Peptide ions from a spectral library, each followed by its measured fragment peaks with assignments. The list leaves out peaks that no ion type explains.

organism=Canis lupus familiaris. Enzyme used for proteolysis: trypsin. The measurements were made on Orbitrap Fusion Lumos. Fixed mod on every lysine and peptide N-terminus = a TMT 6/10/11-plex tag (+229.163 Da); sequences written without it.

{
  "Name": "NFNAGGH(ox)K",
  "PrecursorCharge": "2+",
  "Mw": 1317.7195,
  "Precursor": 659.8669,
  "MZ": [110.072,230.170,344.212,463.286,491.281,605.323,643.372,651.353,676.359,714.411,790.409,828.450,975.522],
  "h": [6,100,31,15,22,33,29,39,17,24,13,25,22],
  "assignment": ["immonium H","whole tag","b1","a2","b2","b3","y4","p-NH3(2+)","b4","y5","b6","y6","y7"]
}
Confidence: 0.90